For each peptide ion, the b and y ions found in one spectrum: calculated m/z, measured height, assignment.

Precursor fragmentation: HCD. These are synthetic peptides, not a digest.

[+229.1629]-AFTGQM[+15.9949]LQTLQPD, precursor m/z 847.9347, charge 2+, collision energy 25
    [134.045, 4] (y1)
    [231.098, 100] (y2)
    [301.207, 1] (b1)
    [359.156, 7] (y3)
    [448.276, 3] (b2)
    [549.323, 2] (b3)
    [606.345, 1] (b4)
    [734.403, 8] (b5)
    [881.439, 16] (b6)
    [994.523, 16] (b7)
    [1122.582, 16] (b8)
    [1223.629, 8] (b9)
    [1336.713, 12] (b10)
    [1464.772, 36] (b11)

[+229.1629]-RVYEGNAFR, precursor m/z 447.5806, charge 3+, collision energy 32
    [175.119, 62] (y1)
    [193.639, 14] (b1++)
    [243.174, 2] (b2++)
    [322.187, 13] (y2)
    [324.705, 4] (b3++)
    [386.271, 4] (b1)
    [389.226, 15] (b4++)
    [393.224, 21] (y3)
    [417.737, 7] (b5++)
    [474.759, 100] (b6++)
    [507.267, 21] (y4)
    [510.277, 76] (b7++)
    [564.289, 89] (y5)
    [583.811, 25] (b8++)
    [693.331, 35] (y6)
    [834.467, 4] (b5)
    [856.395, 19] (y7)
    [948.510, 14] (b6)
    [955.463, 12] (y8)
    [1019.547, 11] (b7)

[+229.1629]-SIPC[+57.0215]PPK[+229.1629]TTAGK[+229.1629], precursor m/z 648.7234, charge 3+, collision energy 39
    [317.202, 88] (b1)
    [376.276, 16] (y1)
    [430.286, 76] (b2)
    [433.297, 15] (y2)
    [504.334, 13] (y3)
    [532.347, 5] (y6++)
    [580.874, 17] (y7++)
    [605.382, 15] (y4)
    [619.870, 9] (b7++)
    [629.400, 100] (y8++)
    [670.394, 5] (b8++)
    [687.370, 19] (b4)
    [706.430, 17] (y5)
    [709.416, 14] (y9++)
    [720.918, 4] (b9++)
    [756.436, 5] (b10++)
    [757.942, 58] (y10++)
    [814.484, 5] (y11++)
    [1160.740, 6] (y7)
    [1257.793, 6] (y8)

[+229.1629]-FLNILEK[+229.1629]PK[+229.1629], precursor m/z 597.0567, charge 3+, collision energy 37
    [376.276, 16] (y1)
    [377.239, 32] (b1)
    [415.797, 33] (y3++)
    [473.328, 100] (y2)
    [480.318, 12] (y4++)
    [490.323, 22] (b2)
    [536.860, 19] (y5++)
    [593.402, 11] (y6++)
    [604.366, 43] (b3)
    [650.424, 26] (y7++)
    [658.921, 46] (b7++)
    [706.966, 35] (y8++)
    [717.450, 30] (b4)
    [830.534, 23] (b5)
    [959.576, 35] (b6)
    [1072.713, 16] (y5)
    [1185.797, 3] (y6)
    [1299.840, 3] (y7)
    [1316.834, 2] (b7)

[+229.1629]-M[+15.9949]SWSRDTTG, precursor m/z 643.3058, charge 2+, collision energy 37
    [177.087, 76] (y2)
    [278.135, 8] (y3)
    [377.206, 25] (b1)
    [447.229, 10] (b5++)
    [464.238, 39] (b2)
    [504.742, 40] (b6++)
    [549.263, 22] (y5)
    [555.266, 9] (b7++)
    [605.790, 11] (b8++)
    [636.295, 75] (y6)
    [650.317, 24] (b3)
    [737.349, 19] (b4)
    [822.374, 100] (y7)
    [909.406, 96] (y8)

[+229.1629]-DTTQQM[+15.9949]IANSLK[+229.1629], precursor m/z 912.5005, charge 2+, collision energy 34
    [345.197, 63] (b1)
    [376.276, 100] (y1)
    [446.245, 35] (b2)
    [489.360, 36] (y2)
    [547.292, 34] (b3)
    [576.392, 43] (y3)
    [675.351, 49] (b4)
    [690.435, 46] (y4)
    [761.472, 69] (y5)
    [803.410, 61] (b5)
    [874.556, 30] (y6)
    [950.445, 17] (b6)
    [1021.591, 6] (y7)
    [1063.529, 8] (b7)
    [1134.566, 5] (b8)
    [1149.650, 4] (y8)
    [1248.609, 5] (b9)
    [1335.641, 3] (b10)
    [1378.756, 2] (y10)
    [1448.725, 2] (b11)
    [1479.804, 2] (y11)

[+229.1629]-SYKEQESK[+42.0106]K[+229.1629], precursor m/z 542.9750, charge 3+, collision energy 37
    [273.694, 12] (y2++)
    [304.684, 9] (b3++)
    [317.210, 11] (y3++)
    [369.205, 5] (b4++)
    [376.276, 100] (y1)
    [433.234, 2] (b5++)
    [497.756, 3] (b6++)
    [546.381, 37] (y2)
    [608.361, 35] (b3)
    [633.413, 67] (y3)
    [737.403, 22] (b4)
    [762.456, 40] (y4)
    [865.462, 6] (b5)
    [890.514, 5] (y5)
    [994.504, 3] (b6)
    [1019.557, 1] (y6)
    [1081.536, 2] (b7)

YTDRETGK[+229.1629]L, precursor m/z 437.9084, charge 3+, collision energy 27
    [132.102, 5] (y1)
    [265.118, 2] (b2)
    [333.148, 2] (b5++)
    [466.790, 6] (y6++)
    [489.360, 4] (y2)
    [524.303, 42] (y7++)
    [546.381, 7] (y3)
    [574.827, 100] (y8++)
    [590.812, 13] (b8++)
    [647.429, 2] (y4)
    [665.289, 1] (b5)

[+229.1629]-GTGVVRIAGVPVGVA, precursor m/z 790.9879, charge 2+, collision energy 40
    [189.123, 14] (y2)
    [287.192, 31] (b1)
    [442.266, 29] (y5)
    [445.261, 20] (b3)
    [492.314, 8] (b8++)
    [520.824, 58] (b9++)
    [544.329, 58] (b4)
    [570.359, 80] (b10++)
    [618.885, 84] (b11++)
    [643.398, 41] (b5)
    [668.419, 45] (b12++)
    [696.930, 100] (b13++)
    [746.464, 23] (b14++)
    [983.620, 11] (b8)
    [1040.641, 31] (b9)
    [1139.710, 37] (b10)
    [1193.736, 16] (y13)
    [1392.852, 17] (b13)

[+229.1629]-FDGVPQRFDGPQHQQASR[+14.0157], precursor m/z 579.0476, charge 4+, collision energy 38
    [189.135, 19] (y1)
    [276.167, 12] (y2)
    [302.164, 3] (y5++)
    [347.204, 34] (y3)
    [370.694, 42] (y6++)
    [377.239, 13] (b1)
    [475.262, 78] (y4)
    [483.249, 5] (y8++)
    [492.266, 76] (b2)
    [511.760, 29] (y9++)
    [515.288, 9] (b7++)
    [549.287, 100] (b3)
    [555.945, 18] (y14+++)
    [569.273, 4] (y10++)
    [570.956, 12] (b13+++)
    [588.822, 3] (b8++)
    [603.321, 87] (y5)
    [607.975, 8] (y16+++)
    [613.643, 17] (b14+++)
    [642.808, 3] (y11++)
    [646.335, 89] (b9++)
    [648.355, 43] (b4)
    [656.329, 7] (b15+++)
    [674.846, 73] (b10++)
    [680.008, 2] (b16+++)
    [723.372, 13] (b11++)
    [740.380, 28] (y6)
    [787.402, 100] (b12++)
    [833.414, 38] (y14++)
    [855.931, 11] (b13++)
    [868.438, 4] (y7)
    [911.459, 4] (y16++)
    [968.972, 5] (y17++)
    [1022.513, 3] (y9)

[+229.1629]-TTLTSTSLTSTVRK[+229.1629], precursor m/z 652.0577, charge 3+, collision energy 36
    [266.692, 6] (y2++)
    [316.226, 7] (y3++)
    [331.218, 57] (b1)
    [366.750, 4] (y4++)
    [376.276, 92] (y1)
    [410.266, 11] (y5++)
    [432.266, 41] (b2)
    [460.790, 8] (y6++)
    [545.350, 55] (b3)
    [560.848, 10] (y8++)
    [611.372, 14] (y9++)
    [654.888, 34] (y10++)
    [705.412, 85] (y11++)
    [732.493, 5] (y4)
    [733.429, 28] (b5)
    [761.954, 51] (y12++)
    [789.949, 39] (b13++)
    [812.478, 100] (y13++)
    [819.525, 28] (y5)
    [834.477, 41] (b6)
    [920.573, 36] (y6)
    [921.509, 58] (b7)
    [1033.657, 19] (y7)
    [1034.593, 23] (b8)
    [1120.689, 28] (y8)
    [1135.641, 12] (b9)
    [1221.736, 13] (y9)
    [1308.768, 33] (y10)
    [1409.816, 30] (y11)
    [1422.789, 7] (b12)
    [1522.900, 9] (y12)
    [1623.948, 6] (y13)